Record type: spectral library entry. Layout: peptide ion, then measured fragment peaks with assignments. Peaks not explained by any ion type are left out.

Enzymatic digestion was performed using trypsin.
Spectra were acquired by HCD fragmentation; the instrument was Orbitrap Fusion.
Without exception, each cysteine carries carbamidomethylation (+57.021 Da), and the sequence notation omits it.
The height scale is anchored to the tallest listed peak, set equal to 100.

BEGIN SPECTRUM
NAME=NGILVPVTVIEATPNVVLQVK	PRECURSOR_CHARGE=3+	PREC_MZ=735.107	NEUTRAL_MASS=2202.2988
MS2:
* 169.133;16 <VP-CO internal>
* 172.071;37 <b2>
* 197.128;14 <VP internal>
* 201.123;10 <VT internal>
* 243.133;10 <IE internal>
* 280.165;13 <PVT-H2O internal>
* 285.155;100 <b3>
* 298.175;17 <PVT internal>
* 374.239;12 <y3>
* 381.212;9 <b4-NH3>
* 397.244;22 <VPVT internal>
* 398.240;41 <b4>
* 448.781;21 <y8(2+)>
* 480.281;10 <b5-NH3>
* 487.322;18 <y4>
* 497.308;23 <b5>
* 510.328;21 <PVTVI internal>
* 586.391;14 <y5>
* 639.370;13 <PVTVIE internal>
* 845.497;10 <y16-NH3(2+)>
* 896.555;91 <y8>
* 997.602;28 <y9>
* 1068.641;31 <y10>
* 1197.680;29 <y11>
* 1310.769;17 <y12>
END SPECTRUM
Probability: 99%

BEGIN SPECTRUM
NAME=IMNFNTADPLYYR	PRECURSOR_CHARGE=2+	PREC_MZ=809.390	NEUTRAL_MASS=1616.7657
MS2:
* 136.075;30 <immonium Y>
* 175.118;20 <y1>
* 217.136;30 <a2>
* 234.123;17 <NF-CO internal>
* 245.131;14 <b2>
* 246.090;9 <MN internal>
* 262.118;10 <NF internal>
* 338.181;10 <y2>
* 359.174;17 <b3>
* 711.381;100 <y5>
* 826.409;11 <y6>
* 897.443;14 <y7>
* 998.489;17 <y8>
* 1112.532;21 <y9>
* 1259.602;10 <y10>
* 1373.642;12 <y11>
END SPECTRUM
Probability: 99%